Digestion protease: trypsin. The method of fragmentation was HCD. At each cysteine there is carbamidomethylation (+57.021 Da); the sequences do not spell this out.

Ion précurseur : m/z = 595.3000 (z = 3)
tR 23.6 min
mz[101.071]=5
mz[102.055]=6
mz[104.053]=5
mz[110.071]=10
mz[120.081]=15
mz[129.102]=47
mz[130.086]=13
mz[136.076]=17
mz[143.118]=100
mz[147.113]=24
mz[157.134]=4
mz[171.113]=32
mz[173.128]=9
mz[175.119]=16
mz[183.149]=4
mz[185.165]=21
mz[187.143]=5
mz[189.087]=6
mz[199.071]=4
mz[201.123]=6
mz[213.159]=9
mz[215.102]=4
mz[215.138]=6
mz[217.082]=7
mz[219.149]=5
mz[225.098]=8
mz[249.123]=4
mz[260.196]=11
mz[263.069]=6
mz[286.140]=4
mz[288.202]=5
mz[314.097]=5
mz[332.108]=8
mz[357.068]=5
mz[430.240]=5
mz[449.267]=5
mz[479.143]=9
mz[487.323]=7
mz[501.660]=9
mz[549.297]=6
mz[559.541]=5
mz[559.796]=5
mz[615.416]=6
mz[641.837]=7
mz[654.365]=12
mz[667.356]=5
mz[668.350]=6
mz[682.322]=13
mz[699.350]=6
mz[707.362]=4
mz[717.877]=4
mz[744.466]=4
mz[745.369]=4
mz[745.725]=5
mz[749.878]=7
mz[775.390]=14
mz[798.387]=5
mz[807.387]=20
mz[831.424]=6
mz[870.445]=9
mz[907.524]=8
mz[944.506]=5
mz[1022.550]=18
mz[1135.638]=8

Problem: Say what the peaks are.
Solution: Imm-E = 102.06, Imm-M = 104.05, y1-H2O = 129.10, y1-NH3 = 130.09, Imm-Y = 136.08, a2 = 143.12, y1 = 147.11, b2 = 171.11, y3++ = 187.14, internal-DT-CO = 189.09, internal-DT-H2O = 199.07, internal-VD = 215.10, internal-DT = 217.08, y2 = 260.20, internal-DM[Oxidation] = 263.07, b3 = 286.14, internal-DTD-H2O = 314.10, internal-DTD = 332.11, internal-DTDM[Oxidation] = 479.14, y5 = 487.32, y6 = 615.42, y11++ = 641.84, y12-CH4SO++ = 667.36, y12++ = 699.35, y13-CH4SO++ = 717.88, y7 = 744.47, y13++ = 749.88, y14-CH4SO++ = 775.39, y14-H2O++ = 798.39, y14++ = 807.39, y8 = 907.52, y9 = 1022.55, y10 = 1135.64

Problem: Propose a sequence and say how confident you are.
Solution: AVDTDM[Oxidation]IDYEKGGILK, probability 99%

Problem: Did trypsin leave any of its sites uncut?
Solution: 1, after K11.

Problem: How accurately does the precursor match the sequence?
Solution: A theoretical m/z of 595.2976 puts the error at +4.0 ppm.